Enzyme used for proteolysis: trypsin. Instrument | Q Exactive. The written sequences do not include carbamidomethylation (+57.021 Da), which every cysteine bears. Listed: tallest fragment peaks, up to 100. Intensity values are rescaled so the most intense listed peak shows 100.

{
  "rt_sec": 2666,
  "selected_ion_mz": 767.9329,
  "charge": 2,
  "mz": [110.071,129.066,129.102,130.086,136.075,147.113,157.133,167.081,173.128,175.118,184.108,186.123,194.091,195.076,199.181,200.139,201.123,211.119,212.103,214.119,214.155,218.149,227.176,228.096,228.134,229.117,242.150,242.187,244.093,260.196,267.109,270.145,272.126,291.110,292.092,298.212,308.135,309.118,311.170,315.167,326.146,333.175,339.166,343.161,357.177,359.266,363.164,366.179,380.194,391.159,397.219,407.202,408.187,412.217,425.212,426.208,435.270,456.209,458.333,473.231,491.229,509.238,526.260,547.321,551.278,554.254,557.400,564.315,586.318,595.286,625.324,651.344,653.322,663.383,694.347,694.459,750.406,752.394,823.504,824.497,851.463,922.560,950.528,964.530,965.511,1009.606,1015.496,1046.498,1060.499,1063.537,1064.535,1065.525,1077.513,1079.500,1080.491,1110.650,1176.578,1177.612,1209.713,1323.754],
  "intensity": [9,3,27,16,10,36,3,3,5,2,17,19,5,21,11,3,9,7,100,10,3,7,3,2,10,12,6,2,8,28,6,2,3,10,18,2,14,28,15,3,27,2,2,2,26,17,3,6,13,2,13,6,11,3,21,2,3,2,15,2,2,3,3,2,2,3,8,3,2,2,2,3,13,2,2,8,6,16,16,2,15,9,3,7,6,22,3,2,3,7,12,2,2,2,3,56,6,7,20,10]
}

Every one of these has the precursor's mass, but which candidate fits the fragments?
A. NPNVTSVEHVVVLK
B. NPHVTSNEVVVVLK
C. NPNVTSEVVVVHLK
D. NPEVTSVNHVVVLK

Which one? A, NPNVTSVEHVVVLK.

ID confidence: 99%
Fragment ions: [(147.113, "y1"), (260.196, "y2"), (359.266, "y3"), (458.333, "y4"), (557.400, "y5"), (694.459, "y6"), (823.504, "y7"), (922.560, "y8"), (1009.606, "y9"), (1110.650, "y10"), (1209.713, "y11"), (1323.754, "y12"), (212.103, "b2"), (326.146, "b3"), (425.212, "b4"), (526.260, "b5"), (1077.513, "b10"), (129.102, "y1-18"), (130.086, "y1-17"), (242.187, "y2-18"), (547.321, "y10-17^2"), (194.091, "b2-18"), (195.076, "b2-17"), (308.135, "b3-18"), (309.118, "b3-17"), (407.202, "b4-18"), (408.187, "b4-17"), (509.238, "b5-17"), (595.286, "b6-18"), (694.347, "b7-18"), (1060.499, "b10-17"), (184.108, "a2"), (397.219, "a4"), (173.128, "int VT-28"), (186.123, "int NV-28"), (201.123, "int VT"), (214.119, "int NV"), (229.117, "int VE"), (267.109, "int EH"), (298.212, "int VVV"), (311.170, "int PNV"), (315.167, "int NVT"), (366.179, "int VEH"), (412.217, "int PNVT"), (435.270, "int HVVV"), (110.071, "Imm-H")]